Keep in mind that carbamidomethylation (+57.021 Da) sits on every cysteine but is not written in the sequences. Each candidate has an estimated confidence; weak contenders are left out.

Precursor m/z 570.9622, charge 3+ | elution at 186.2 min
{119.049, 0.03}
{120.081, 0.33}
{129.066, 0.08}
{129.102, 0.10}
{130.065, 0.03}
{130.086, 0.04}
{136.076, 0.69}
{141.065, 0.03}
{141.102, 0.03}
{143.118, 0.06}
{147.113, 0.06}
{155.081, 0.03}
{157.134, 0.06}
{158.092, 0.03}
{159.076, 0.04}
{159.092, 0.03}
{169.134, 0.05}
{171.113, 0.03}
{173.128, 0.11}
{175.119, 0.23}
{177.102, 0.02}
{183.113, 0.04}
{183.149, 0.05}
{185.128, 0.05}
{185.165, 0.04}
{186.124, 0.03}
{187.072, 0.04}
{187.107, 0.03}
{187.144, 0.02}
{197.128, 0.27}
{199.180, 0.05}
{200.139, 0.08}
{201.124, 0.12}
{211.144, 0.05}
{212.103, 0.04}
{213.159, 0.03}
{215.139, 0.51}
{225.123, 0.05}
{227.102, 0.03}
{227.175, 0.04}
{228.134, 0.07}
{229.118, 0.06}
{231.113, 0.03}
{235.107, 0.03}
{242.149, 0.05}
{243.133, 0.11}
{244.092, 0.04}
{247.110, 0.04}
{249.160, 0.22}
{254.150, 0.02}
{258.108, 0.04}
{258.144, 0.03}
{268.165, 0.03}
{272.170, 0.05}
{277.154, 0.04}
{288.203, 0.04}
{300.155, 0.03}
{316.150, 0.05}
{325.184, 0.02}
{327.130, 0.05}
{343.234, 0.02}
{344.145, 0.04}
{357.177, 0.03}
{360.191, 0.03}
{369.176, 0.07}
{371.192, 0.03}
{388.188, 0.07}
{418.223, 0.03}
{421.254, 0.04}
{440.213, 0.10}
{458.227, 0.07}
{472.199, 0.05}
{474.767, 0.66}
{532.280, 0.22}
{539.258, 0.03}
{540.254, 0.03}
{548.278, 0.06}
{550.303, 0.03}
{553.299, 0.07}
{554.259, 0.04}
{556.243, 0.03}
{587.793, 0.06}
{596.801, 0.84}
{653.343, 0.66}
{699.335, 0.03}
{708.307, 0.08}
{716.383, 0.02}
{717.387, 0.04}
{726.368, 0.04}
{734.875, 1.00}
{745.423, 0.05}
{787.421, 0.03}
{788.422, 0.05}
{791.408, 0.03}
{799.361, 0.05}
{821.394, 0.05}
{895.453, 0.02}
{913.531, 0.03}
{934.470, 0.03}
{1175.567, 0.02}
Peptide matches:
1. EIYIEDLREEFVR [secure]
PTMs: none
Formula: C77H119N19O25
Cleavages seen: 9 of 12
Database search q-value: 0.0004
Measured neutral mass: 1709.865 Da
Stretches of unproven order: E1-I2, R8-E9, F11-V12
Marked peaks: y11++ at 734.875, y9++ at 596.801, immonium Y at 136.076, y7++ at 474.767, y10++ at 653.343, a2 at 215.139, immonium F at 120.081, y1 at 175.119, y8++ at 532.280, int IY-CO at 249.160, int DL-CO at 201.124, b2 at 243.133, b3-H2O at 388.188, int DL at 229.118, y9-H2O++ at 587.793, b2-H2O at 225.123, int IY at 277.154, y11-NH3++ at 726.368, y3 at 421.254, y6++ at 418.223, y1-NH3 at 158.092, y4 at 550.303, y9-NH3 at 1175.567

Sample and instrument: Conditions of this sample: organism: Synechococcus; treatment: cyanophage infection. The proteins had been digested by trypsin. Spectra were acquired by HCD fragmentation; the instrument was Q Exactive.